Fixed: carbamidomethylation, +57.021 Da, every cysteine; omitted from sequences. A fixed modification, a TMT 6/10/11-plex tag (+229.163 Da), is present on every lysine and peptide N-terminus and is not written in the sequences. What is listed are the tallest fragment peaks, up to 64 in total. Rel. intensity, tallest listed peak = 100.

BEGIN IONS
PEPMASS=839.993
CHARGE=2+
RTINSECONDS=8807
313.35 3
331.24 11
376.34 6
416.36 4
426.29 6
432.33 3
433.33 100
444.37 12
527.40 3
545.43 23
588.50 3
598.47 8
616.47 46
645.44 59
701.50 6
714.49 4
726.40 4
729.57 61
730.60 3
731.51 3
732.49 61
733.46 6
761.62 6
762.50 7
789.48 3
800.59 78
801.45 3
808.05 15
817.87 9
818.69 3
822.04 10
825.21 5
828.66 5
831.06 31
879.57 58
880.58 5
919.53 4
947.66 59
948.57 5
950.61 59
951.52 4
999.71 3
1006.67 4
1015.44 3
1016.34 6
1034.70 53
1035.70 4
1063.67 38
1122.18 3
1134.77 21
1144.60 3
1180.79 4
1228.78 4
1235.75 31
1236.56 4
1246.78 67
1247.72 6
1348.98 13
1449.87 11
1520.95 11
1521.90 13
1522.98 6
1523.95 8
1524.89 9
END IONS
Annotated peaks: 376.34 = y1; 433.33 = y2; 645.44 = y4; 732.49 = y5; 879.57 = y6; 950.61 = y7; 1063.67 = y8; 1134.77 = y9; 1235.75 = y10; 1348.98 = y11; 331.24 = b1; 444.37 = b2; 545.43 = b3; 616.47 = b4; 729.57 = b5; 800.59 = b6; 947.66 = b7; 1034.70 = b8; 1246.78 = b10; 714.49 = y5-H2O; 426.29 = b2-H2O; 527.40 = b3-H2O; 598.47 = b4-H2O; 1228.78 = b10-H2O; 588.50 = a4; 701.50 = a5; 1006.67 = a8; 831.06 = precursor-H2O^2+; 730.60 = b5 isotope; 733.46 = y5 isotope; 801.45 = b6 isotope; 880.58 = y6 isotope; 948.57 = b7 isotope; 951.52 = y7 isotope; 1035.70 = b8 isotope; 1236.56 = y10 isotope; 1247.72 = b10 isotope
Top hit: TITALAFSPDGK, very strong
Formula: C71[13C]8H129N15[15N]2O22 | Intensity explained: 85% | Backbone bonds with an ion: 10 of 11 | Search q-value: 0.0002 | Protein: Mitogen-activated protein kinase-binding protein 1 (MAPKBP1, O60336) | Residues: 92-103 | Observed mass: 1677.971 Da

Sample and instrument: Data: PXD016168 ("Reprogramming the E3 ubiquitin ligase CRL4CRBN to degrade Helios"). In terms of species, the sample is from Homo sapiens. Conditions of this sample: run type: fraction series; strain: Jurkat; material: cells; health: T-cell acute lymphoblastic leukemia cell line; time: 4 hours; tmt channels: vehicle (DMSO) x3, ALV1 1 µM, ALV2 1 µM; fraction: 20. Proteins were digested with trypsin. Spectra were recorded on Orbitrap Fusion Lumos using CID fragmentation. MS2 resolution: low (0.5 m/z tolerance).